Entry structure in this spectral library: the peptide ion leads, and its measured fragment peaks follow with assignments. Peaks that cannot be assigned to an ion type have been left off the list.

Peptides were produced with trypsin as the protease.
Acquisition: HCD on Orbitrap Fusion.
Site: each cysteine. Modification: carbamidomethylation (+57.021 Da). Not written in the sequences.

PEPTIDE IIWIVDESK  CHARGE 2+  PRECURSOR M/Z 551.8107
- 129.102 (41) = y(1)-H2O
- 130.086 (15) = y(1)-NH3
- 147.113 (32) = y(1)
- 159.092 (49) = Imm-W
- 199.180 (100) = a(2)
- 227.175 (28) = b(2)
- 231.097 (20) = y(4)-NH3^2+
- 234.145 (11) = y(2)
- 478.214 (12) = y(4)
- 577.282 (30) = y(5)
- 690.366 (24) = y(6)
- 876.444 (76) = y(7)
Est. probability: 99%

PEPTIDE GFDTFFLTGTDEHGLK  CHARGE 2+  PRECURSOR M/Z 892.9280
- 147.112 (49) = y(1)
- 177.102 (48) = a(2)
- 205.097 (37) = b(2)
- 317.218 (18) = y(3)
- 320.123 (36) = b(3)
- 403.161 (39) = b(4)-H2O
- 421.171 (33) = b(4)
- 454.276 (35) = y(4)
- 550.228 (20) = b(5)-H2O
- 583.319 (24) = y(5)
- 856.413 (66) = y(8)
- 957.460 (100) = y(9)
- 1070.543 (72) = y(10)
- 1217.613 (87) = y(11)
- 1364.681 (25) = y(12)
Est. probability: 99%

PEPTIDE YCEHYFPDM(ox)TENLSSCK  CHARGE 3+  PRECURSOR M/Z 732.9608
- 307.143 (28) = y(2)
- 360.122 (27) = int PDM(ox)
- 394.175 (34) = y(3)
- 481.207 (71) = y(4)
- 590.204 (27) = b(4)
- 594.291 (29) = y(5)
- 708.333 (66) = y(6)
- 753.267 (46) = b(5)
- 837.378 (41) = y(7)
- 872.343 (17) = a(6)
- 900.334 (100) = b(6)
- 938.425 (41) = y(8)
- 1112.413 (27) = b(8)
Est. probability: 99%

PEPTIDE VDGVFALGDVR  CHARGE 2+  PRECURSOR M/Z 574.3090
- 120.081 (57) = Imm-F
- 175.119 (46) = y(1)
- 187.107 (14) = a(2)
- 215.102 (21) = b(2)
- 272.124 (53) = b(3)
- 274.187 (63) = y(2)
- 343.197 (27) = a(4)
- 371.190 (16) = b(4)
- 446.235 (20) = y(4)
- 559.319 (24) = y(5)
- 630.356 (34) = y(6)
- 777.424 (100) = y(7)
- 933.512 (27) = y(9)
Est. probability: 99%

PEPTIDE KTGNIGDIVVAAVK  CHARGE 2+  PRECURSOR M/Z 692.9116
- 129.102 (100) = y(1)-H2O
- 130.086 (28) = y(1)-NH3
- 147.113 (58) = y(1)
- 230.149 (11) = b(2)
- 246.181 (32) = y(2)
- 317.218 (17) = y(3)
- 384.189 (16) = b(4)-NH3
- 388.255 (21) = y(4)
- 487.323 (12) = y(5)
- 499.286 (11) = b(10)^2+
- 514.297 (10) = b(5)
- 799.431 (10) = b(8)
- 871.521 (34) = y(9)
- 898.496 (23) = b(9)
- 997.561 (12) = b(10)
- 1068.596 (17) = b(11)
- 1139.636 (18) = b(12)
- 1256.715 (15) = y(13)
Est. probability: 99%

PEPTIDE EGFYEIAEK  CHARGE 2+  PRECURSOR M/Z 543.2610
- 120.081 (71) = Imm-F
- 129.102 (34) = y(1)-H2O
- 130.086 (18) = y(1)-NH3
- 136.076 (100) = Imm-Y
- 147.113 (37) = y(1)
- 159.076 (9) = a(2)
- 169.061 (10) = b(2)-H2O
- 187.071 (8) = b(2)
- 258.145 (11) = y(2)-H2O
- 276.155 (12) = y(2)
- 347.192 (27) = y(3)
- 460.276 (22) = y(4)
- 571.308 (7) = y(5)-H2O
- 589.318 (33) = y(5)
- 752.382 (28) = y(6)
Est. probability: 99%